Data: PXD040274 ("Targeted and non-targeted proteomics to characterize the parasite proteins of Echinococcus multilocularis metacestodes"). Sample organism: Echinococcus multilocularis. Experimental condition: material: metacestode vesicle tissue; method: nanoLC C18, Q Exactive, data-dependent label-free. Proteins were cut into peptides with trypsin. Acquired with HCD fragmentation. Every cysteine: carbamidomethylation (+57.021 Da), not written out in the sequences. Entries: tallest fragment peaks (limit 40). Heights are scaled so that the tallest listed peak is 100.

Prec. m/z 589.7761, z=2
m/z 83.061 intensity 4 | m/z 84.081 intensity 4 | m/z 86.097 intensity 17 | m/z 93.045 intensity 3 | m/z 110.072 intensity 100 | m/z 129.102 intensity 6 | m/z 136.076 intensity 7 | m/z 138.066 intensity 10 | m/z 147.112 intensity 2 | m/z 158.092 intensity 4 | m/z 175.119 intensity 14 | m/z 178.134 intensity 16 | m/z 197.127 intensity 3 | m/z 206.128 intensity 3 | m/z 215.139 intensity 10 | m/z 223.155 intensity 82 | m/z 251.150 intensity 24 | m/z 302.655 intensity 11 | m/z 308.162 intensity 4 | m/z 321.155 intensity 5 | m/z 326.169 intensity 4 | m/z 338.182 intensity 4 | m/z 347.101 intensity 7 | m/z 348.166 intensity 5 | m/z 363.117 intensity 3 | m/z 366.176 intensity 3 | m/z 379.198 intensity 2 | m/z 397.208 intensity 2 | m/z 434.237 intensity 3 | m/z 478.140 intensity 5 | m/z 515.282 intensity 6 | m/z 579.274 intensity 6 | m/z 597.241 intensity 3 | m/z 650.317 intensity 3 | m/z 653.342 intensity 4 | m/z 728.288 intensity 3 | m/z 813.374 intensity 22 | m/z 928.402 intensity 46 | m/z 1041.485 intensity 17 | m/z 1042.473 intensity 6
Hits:
#1 HIDCAMIYR, probability 99%
PTMs: only the fixed ones | Elemental formula: C50H79N15O14S2 | Calculated monoisotopic mass: 1177.5372 Da | Mass error: +0.3 ppm | Backbone bonds with an ion: 8 of 8 | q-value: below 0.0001 | Residues the ladder does not order: none
What each peak is: 86.097 is L/I immonium, 110.072 is H immonium, 136.076 is Y immonium, 158.092 is y1-NH3+, 175.119 is y1+, 223.155 is a2+, 251.150 is b2+, 321.155 is y2-NH3+, 338.182 is y2+, 347.101 is int. DCA, 348.166 is b3-H2O+, 363.117 is int. CAM, 366.176 is b3+, 434.237 is y3-NH3+, 478.140 is int. DCAM, 597.241 is b5+, 653.342 is y5+, 728.288 is b6+, 813.374 is y6+, 928.402 is y7+, 1041.485 is y8+